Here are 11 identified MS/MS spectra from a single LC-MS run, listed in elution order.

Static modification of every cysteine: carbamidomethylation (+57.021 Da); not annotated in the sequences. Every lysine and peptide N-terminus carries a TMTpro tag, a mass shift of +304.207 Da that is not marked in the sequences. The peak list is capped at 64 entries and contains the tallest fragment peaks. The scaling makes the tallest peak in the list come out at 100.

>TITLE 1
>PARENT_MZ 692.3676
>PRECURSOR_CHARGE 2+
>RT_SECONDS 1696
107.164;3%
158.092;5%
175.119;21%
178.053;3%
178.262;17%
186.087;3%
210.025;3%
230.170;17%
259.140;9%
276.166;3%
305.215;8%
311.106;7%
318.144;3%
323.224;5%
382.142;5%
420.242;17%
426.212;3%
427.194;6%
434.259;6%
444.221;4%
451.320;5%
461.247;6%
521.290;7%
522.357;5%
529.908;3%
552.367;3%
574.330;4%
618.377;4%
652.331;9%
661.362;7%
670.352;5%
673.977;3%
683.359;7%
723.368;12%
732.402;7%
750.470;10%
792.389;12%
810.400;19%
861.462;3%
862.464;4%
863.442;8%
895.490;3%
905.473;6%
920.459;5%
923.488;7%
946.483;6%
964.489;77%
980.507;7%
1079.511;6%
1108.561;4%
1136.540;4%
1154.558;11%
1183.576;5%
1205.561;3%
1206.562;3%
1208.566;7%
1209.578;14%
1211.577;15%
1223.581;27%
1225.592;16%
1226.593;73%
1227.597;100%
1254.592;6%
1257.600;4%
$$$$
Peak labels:
- 175.119: y1 +R
- 276.166: y2 +T
- 461.247: y4 +GQ
- 574.330: y5 +I
- 661.362: y6 +S
- 732.402: y7 +A
- 863.442: y8 +M
- 964.489: y9 +T
- 420.242: b1 +D
- 521.290: b2 +T
- 652.331: b3 +M
- 723.368: b4 +A
- 810.400: b5 +S
- 923.488: b6 +I
- 980.507: b7 +G
- 1108.561: b8 +Q
- 158.092: y1-NH3
- 259.140: y2-NH3
- 444.221: y4-NH3
- 946.483: y9-H2O
- 792.389: b5-H2O
- 905.473: b6-H2O
- 895.490: a6
- 683.359: prec-H2O^2
- 305.215: tag ion
Top candidate: DTMASIGQTR (99%)
Mass error: +4.2 ppm | Measured neutral mass: 1382.721 Da

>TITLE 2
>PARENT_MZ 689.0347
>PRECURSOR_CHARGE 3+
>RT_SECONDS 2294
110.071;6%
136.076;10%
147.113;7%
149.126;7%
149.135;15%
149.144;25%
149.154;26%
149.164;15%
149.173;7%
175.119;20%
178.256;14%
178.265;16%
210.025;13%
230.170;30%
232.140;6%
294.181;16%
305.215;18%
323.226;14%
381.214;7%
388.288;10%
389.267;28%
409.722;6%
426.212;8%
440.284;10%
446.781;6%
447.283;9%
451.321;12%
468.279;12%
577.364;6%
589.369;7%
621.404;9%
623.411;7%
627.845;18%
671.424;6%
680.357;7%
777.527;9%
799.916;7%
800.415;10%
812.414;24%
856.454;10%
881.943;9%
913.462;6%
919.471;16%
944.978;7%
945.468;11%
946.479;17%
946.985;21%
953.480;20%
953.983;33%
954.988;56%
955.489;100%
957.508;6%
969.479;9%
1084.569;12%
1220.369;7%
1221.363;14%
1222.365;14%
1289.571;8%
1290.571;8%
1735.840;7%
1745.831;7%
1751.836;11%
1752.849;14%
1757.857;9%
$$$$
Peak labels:
- 175.119: y1 +R
- 777.527: y4 +AVK
- 389.267: y4^2
- 446.781: y5^2 +D
- 468.279: b1 +Y
- 812.414: b4 +TQD
- 913.462: b5 +T
- 680.357: b3-NH3
- 440.284: a1
- 136.076: imm. Y
- 305.215: tag ion
Top candidate: YTQDTMEDAVKR (90%)
Mass error: +0.8 ppm | Measured neutral mass: 2064.082 Da

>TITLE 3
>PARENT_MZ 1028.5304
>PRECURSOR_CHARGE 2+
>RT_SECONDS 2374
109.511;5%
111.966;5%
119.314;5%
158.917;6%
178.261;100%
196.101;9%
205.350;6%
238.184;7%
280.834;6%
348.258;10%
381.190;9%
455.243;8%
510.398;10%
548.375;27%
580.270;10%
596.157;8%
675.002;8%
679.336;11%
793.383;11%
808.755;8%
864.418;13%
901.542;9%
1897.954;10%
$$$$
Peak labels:
- 548.375: y2 +PK
- 580.270: b2 +CD
- 679.336: b3 +V
- 793.383: b5 +GG
- 864.418: b6 +A
Top candidate: CDVGGALGQGCEPK (90%)
Mass error: +4.3 ppm | Measured neutral mass: 2055.046 Da

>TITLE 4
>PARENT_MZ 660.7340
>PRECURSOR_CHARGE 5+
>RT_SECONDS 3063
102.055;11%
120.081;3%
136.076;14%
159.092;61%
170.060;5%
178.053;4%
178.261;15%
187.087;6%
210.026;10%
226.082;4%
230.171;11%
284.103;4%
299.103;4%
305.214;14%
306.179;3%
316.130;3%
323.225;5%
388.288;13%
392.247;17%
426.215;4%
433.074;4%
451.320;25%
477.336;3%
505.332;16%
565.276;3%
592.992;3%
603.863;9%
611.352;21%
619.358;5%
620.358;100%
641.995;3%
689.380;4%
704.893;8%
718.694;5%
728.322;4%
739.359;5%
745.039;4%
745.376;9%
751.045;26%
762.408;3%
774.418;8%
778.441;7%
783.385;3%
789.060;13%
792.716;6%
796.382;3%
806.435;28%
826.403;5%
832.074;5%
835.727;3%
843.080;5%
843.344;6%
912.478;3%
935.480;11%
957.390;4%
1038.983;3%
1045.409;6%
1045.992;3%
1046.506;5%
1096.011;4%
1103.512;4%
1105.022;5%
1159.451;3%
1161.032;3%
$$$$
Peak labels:
- 451.320: y1 +K
- 611.352: y2 +C
- 306.179: y2^2
- 774.418: y3 +Y
- 603.863: y4^2 +K
- 704.893: y6^2 +SD
- 762.408: y7^2 +D
- 641.995: y10^3 +RED
- 718.694: y12^3 +TE
- 751.045: y13^3 +P
- 789.060: y14^3 +N
- 832.074: y15^3 +E
- 392.247: b1 +S
- 505.332: b2 +L
- 620.358: b3 +D
- 806.435: b4 +W
- 935.480: b5 +E
- 477.336: a2
- 778.441: a4
- 316.130: internal WE
- 728.322: internal PTERED
- 102.055: imm. E
- 136.076: imm. Y
- 159.092: imm. W
- 305.214: tag ion
Top candidate: SLDWENPTEREDDSDKYCK (99%)
Mass error: +3.1 ppm | Measured neutral mass: 3298.634 Da

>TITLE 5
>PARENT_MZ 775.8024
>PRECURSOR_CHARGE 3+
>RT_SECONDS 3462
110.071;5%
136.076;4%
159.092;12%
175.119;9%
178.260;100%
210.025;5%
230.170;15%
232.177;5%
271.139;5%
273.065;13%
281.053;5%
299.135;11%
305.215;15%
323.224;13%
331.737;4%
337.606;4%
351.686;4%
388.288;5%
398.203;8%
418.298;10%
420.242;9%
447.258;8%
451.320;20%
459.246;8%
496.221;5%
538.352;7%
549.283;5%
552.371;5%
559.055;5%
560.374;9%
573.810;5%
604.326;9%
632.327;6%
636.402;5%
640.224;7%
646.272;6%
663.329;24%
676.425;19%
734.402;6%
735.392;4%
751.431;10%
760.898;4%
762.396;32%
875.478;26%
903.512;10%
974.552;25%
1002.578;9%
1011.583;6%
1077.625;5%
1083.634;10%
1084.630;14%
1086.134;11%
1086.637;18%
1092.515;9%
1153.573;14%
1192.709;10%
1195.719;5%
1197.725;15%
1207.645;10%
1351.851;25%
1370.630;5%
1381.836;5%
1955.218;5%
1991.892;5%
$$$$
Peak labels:
- 451.320: y1 +K
- 1351.851: y6
- 676.425: y6^2
- 420.242: b1 +D
- 549.283: b2 +E
- 663.329: b3 +N
- 762.396: b4 +V
- 875.478: b5 +I
- 974.552: b6 +V
- 734.402: a4
- 305.215: tag ion
Top candidate: DENVIVPEEIKK (99%)
Mass error: +3.5 ppm | Measured neutral mass: 2324.385 Da

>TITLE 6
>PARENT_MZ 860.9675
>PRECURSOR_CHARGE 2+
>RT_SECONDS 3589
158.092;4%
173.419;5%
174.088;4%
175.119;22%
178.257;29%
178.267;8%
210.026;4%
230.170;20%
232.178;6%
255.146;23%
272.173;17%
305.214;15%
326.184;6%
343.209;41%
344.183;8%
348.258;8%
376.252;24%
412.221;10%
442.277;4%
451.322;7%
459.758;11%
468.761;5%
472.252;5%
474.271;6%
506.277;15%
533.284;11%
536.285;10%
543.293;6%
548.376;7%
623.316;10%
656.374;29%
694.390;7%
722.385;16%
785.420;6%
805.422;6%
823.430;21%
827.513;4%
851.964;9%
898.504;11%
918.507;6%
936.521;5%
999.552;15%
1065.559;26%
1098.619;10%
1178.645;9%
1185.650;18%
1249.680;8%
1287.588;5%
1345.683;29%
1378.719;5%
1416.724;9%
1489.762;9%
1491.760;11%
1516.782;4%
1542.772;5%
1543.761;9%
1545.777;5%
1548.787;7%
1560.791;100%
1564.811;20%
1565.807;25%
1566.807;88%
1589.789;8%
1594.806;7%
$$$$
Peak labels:
- 175.119: y1 +R
- 272.173: y2 +P
- 343.209: y3 +A
- 472.252: y4 +E
- 543.293: y5 +A
- 656.374: y6 +L
- 785.420: y7 +E
- 898.504: y8 +L
- 999.552: y9 +T
- 1098.619: y10 +V
- 1185.650: y11 +S
- 1345.683: y12 +C
- 376.252: b1 +A
- 536.285: b2 +C
- 623.316: b3 +S
- 722.385: b4 +V
- 823.430: b5 +T
- 936.521: b6 +L
- 1065.559: b7 +E
- 1178.645: b8 +L
- 1249.680: b9 +A
- 1378.719: b10 +E
- 158.092: y1-NH3
- 255.146: y2-NH3
- 326.184: y3-NH3
- 805.422: b5-H2O
- 918.507: b6-H2O
- 348.258: a1
- 694.390: a4
- 851.964: prec-H2O^2
- 344.183: internal TLE
- 305.214: tag ion
Top candidate: ACSVTLELAEAPR (99%)
Mass error: +3.2 ppm | Measured neutral mass: 1719.920 Da

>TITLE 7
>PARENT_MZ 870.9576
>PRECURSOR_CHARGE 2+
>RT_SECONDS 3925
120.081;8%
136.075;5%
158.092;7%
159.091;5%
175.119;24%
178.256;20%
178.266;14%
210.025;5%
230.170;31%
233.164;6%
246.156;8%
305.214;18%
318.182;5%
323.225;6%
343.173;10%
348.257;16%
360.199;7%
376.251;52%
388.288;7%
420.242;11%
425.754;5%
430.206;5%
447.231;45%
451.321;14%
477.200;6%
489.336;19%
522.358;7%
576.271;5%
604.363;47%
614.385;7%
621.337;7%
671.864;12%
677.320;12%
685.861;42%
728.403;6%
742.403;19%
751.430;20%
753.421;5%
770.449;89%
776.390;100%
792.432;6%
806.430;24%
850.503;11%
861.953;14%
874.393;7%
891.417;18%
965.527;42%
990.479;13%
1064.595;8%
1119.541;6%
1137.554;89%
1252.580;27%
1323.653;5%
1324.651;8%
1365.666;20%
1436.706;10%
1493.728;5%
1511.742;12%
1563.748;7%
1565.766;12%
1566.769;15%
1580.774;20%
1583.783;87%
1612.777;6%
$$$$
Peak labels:
- 175.119: y1 +R
- 246.156: y2 +A
- 360.199: y3 +N
- 447.231: y4 +S
- 576.271: y5 +E
- 677.320: y6 +T
- 776.390: y7 +V
- 891.417: y8 +D
- 990.479: y9 +V
- 1137.554: y10 +F
- 1252.580: y11 +D
- 1365.666: y12 +I
- 376.251: b1 +A
- 489.336: b2 +I
- 604.363: b3 +D
- 751.430: b4 +F
- 850.503: b5 +V
- 965.527: b6 +D
- 1064.595: b7 +V
- 158.092: y1-NH3
- 343.173: y3-NH3
- 430.206: y4-NH3
- 874.393: y8-NH3
- 1119.541: y10-H2O
- 348.257: a1
- 861.953: prec-H2O^2
- 477.200: internal DFVD
- 120.081: imm. F
- 305.214: tag ion
Top candidate: AIDFVDVTESNAR (99%)
Mass error: -0.5 ppm | Measured neutral mass: 1739.901 Da

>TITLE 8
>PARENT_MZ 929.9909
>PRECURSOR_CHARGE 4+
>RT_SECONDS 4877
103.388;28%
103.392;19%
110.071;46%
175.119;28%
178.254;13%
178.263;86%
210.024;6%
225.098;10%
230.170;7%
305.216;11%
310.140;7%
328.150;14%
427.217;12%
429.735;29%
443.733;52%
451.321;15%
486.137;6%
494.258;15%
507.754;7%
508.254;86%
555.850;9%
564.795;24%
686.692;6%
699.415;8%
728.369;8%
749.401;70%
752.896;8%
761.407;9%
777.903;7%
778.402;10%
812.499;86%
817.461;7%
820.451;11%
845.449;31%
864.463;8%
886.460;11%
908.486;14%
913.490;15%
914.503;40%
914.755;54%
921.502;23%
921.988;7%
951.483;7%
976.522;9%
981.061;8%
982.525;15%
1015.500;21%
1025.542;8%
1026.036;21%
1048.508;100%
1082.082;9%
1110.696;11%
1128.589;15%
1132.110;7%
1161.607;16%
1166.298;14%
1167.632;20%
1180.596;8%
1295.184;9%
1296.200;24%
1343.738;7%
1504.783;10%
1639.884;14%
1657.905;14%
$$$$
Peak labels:
- 175.119: y1 +R
- 1110.696: y6
- 555.850: y6^2
- 1639.884: y11
- 820.451: y11^2
- 913.490: y12^2 +W
- 1025.542: y14^2 +SH
- 1082.082: y15^2 +L
- 1295.184: y19^2
- 749.401: b4
- 886.460: b5 +H
- 443.733: b5^2
- 1015.500: b6 +E
- 508.254: b6^2
- 1128.589: b7 +L
- 564.795: b7^2
- 728.369: b10^2 +PTE
- 777.903: b11^2 +V
- 310.140: internal PTE-H2O
- 328.150: internal PTE
- 427.217: internal PTEV
- 110.071: imm. H
- 305.216: tag ion
- 778.402: b11^2 isotope
Top candidate: TVEDHELPTEVLSHWGVEEDNKLYLR (90%)
Mass error: +0.1 ppm | Measured neutral mass: 3715.934 Da

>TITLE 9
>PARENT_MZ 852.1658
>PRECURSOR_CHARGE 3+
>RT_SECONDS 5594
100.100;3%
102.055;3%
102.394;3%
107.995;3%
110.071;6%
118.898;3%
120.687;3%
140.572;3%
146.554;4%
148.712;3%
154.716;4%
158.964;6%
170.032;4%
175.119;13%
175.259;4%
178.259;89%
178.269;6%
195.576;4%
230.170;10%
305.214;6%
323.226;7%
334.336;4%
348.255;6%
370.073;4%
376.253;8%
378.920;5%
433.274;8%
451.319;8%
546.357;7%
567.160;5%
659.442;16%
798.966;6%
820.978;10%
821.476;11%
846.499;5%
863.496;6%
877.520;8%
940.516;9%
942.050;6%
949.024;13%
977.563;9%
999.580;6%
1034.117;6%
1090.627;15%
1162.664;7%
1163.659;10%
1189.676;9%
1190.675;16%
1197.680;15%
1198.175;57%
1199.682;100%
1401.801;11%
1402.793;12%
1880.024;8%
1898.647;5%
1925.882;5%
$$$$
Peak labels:
- 175.119: y1 +R
- 376.253: b1 +A
- 433.274: b2 +G
- 546.357: b3 +L
- 659.442: b4 +L
- 820.978: b14^2
- 877.520: b15^2 +I
- 348.255: a1
- 305.214: tag ion
- 821.476: b14^2 isotope
Top candidate: AGLLPSGPRPGYVAIQALLSNR (90%)
Mass error: +1.6 ppm | Measured neutral mass: 2553.476 Da

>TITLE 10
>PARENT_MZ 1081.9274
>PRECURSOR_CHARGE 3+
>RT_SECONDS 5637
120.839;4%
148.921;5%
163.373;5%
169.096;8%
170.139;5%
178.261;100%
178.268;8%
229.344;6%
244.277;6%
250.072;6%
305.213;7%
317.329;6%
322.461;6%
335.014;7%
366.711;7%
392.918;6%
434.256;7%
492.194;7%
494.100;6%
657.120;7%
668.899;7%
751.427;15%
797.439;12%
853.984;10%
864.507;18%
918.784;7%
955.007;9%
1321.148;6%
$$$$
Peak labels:
- 751.427: y5
- 864.507: y6 +L
- 434.256: b1 +E
- 797.439: b8^2
- 853.984: b9^2 +I
- 955.007: b11^2 +SD
- 305.213: tag ion
Top candidate: ENKNLQEEISDLTEQLGEGGK (90%)
Mass error: +4.7 ppm | Measured neutral mass: 3242.760 Da

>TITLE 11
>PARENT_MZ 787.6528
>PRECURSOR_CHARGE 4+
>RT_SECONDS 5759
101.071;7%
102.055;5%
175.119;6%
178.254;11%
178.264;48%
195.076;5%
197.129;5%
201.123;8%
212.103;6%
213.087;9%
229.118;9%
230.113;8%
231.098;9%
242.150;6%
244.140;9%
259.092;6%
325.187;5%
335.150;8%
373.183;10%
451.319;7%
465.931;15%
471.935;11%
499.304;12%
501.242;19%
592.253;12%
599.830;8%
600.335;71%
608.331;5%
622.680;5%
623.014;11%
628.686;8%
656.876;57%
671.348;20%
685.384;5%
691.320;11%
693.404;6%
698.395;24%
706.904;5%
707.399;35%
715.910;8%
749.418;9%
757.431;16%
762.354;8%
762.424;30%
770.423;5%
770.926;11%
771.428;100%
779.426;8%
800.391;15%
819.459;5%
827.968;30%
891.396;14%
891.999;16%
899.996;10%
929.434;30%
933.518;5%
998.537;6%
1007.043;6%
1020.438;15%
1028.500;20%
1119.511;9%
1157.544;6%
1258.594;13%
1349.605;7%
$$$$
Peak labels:
- 175.119: y1 +R
- 335.150: y2 +C
- 592.253: y4 +QE
- 691.320: y5 +V
- 762.354: y6 +A
- 891.396: y7 +E
- 1020.438: y8 +E
- 1119.511: y9 +V
- 1349.605: y11 +TE
- 608.331: b5^2
- 779.426: b8^2 +LTQ
- 899.996: b10^2 +LQ
- 770.423: b8-H2O^2
- 101.071: imm. Q
- 102.055: imm. E
Top candidate: KM(+15.99)ESDLTQLQTEVEEAVQECR (90%)
Mass error: +3.2 ppm | Measured neutral mass: 3146.582 Da

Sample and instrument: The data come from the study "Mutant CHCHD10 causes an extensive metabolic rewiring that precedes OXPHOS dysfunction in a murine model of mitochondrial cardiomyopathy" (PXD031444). The sample was obtained from Mus musculus. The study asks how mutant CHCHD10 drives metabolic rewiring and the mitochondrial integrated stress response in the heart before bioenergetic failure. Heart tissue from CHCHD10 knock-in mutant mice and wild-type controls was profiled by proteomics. Sample conditions: material: heart. Peptides were produced with trypsin as the protease. Peptides were fragmented with HCD and the spectra were recorded on Orbitrap Fusion Lumos.